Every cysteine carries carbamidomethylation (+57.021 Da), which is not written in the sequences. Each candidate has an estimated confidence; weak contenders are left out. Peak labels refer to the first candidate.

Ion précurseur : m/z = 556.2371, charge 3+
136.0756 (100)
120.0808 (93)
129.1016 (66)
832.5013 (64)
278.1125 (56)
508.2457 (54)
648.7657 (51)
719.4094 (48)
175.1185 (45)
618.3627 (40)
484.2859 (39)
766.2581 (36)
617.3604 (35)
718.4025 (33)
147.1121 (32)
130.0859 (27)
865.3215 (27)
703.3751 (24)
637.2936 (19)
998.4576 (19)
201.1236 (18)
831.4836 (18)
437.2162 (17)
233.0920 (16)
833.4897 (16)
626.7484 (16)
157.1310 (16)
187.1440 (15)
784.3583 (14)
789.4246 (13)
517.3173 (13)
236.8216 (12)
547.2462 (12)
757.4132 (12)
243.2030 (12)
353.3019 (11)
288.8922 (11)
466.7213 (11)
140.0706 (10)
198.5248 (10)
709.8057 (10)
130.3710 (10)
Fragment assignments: 175.1185 = y1; 437.2162 = y3; 508.2457 = y4; 637.2936 = y5; 784.3583 = y6; 998.4576 = y8; 709.8057 = y12-H2O(2+); 766.2581 = b7-H2O; 865.3215 = b8-H2O; 120.0808 = immonium F
Peptide candidates:
1. ETEDGHDVFEAFDR, fairly high
PTMs: none | Formula: C71H99N19O28 | Error: -0.7 ppm | Backbone bonds with an ion: 6 of 13 | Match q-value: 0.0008 | From protein: Hydrolase (BATR1942_10110, A0ABM5LYV6) | Protein's organism: Bacillus atrophaeus | Observed mass: 1665.689 Da | Residues whose order the peaks leave open: E1-H6, D7-V8, F12-D13

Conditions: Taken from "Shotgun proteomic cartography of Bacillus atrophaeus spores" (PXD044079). The material is from Bacillus atrophaeus ATCC 9372. Sample details: strain: ATCC 9372; material: spores; extract: SDS-PAGE single band, trypsin digest. Protease: trypsin. MS/MS acquired on Q Exactive HF.